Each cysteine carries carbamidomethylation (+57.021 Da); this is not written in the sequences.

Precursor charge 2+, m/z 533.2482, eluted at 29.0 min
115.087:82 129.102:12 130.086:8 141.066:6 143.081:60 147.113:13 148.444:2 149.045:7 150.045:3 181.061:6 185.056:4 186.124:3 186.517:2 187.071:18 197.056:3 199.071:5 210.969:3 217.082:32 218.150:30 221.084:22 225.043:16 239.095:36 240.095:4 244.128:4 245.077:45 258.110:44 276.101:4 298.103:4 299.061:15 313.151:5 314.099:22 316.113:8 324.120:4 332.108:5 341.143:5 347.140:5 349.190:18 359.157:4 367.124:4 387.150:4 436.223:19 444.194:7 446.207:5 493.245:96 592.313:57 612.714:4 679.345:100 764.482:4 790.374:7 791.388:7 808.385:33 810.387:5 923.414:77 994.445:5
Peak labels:
147.113,y1 +K
218.150,y2 +A
349.190,y3 +M
436.223,y4 +S
493.245,y5 +G
592.313,y6 +V
679.345,y7 +S
808.385,y8 +E
923.414,y9 +D
994.445,y10 +A
143.081,b2 +AA
258.110,b3 +D
387.150,b4 +E
129.102,y1-18
130.086,y1-17
790.374,y8-18
240.095,b3-18
115.087,a2
359.157,a4
187.071,internal AD
199.071,internal ES-18
217.082,internal ES
244.128,internal SVG
245.077,internal DE
276.101,internal GSM
298.103,internal ADE-18
314.099,internal DES-18
316.113,internal ADE
332.108,internal DES
347.140,internal GSMA
Match: AADESVGSMAK
Confidence: 0.99
Alternatives: -
Formula: C42H72N12O18S
Monoisotopic mass: 1064.4808 Da
Mass error: +1.0 ppm
Intensity explained: 82%
Bond coverage: 10 of 10
Order not fixed by the main ion series: none

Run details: This one is from Homo sapiens. These are HCD spectra.